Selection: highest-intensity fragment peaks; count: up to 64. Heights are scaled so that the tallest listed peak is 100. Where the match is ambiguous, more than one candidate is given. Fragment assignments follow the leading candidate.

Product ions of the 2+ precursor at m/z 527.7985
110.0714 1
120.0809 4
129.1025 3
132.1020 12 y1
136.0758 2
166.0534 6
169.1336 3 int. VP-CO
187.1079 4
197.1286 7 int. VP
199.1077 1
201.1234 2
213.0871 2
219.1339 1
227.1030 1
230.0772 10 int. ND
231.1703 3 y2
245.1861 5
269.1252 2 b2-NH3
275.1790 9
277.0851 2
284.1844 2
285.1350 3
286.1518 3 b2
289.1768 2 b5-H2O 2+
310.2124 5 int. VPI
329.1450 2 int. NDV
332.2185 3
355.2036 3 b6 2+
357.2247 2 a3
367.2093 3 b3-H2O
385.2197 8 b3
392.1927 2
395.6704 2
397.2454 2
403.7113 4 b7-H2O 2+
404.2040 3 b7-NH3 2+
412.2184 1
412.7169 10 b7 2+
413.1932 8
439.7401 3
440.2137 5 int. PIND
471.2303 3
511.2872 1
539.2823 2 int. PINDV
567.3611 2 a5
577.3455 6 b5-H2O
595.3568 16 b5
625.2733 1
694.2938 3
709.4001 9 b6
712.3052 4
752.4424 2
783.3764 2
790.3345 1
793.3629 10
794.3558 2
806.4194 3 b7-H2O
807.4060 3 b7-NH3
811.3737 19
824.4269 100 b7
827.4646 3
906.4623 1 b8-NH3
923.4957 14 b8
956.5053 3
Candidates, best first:
1) ERVPINDVL - 99%
PTMs: none
Formula: C46H79N13O15
Calculated mass: 1053.5819 Da
Explained intensity: 66%
Bonds covered: 6 of 8
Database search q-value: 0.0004
Taxon: Homo sapiens
Precursor neutral mass: 1053.582 Da
Residues the ladder does not order: E1-R2, P4-I5

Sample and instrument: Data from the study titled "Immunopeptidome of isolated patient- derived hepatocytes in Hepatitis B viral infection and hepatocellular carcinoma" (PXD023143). Source organism: Homo sapiens. HLA-I immunoprecipitation from isolated hepatocytes; peptides eluted with 0.15% TFA, 10 kDa filtered, C18/HLB desalted; nanoLC (50 cm C18, 2 h gradient) on Orbitrap Fusion Lumos, positive mode, DDA with HCD fragmentation. Recorded for this sample: extract: HLA-I bound peptides (immunoprecipitation). No protease was added before measurement. The instrument was Orbitrap Fusion Lumos, and the fragmentation method was HCD.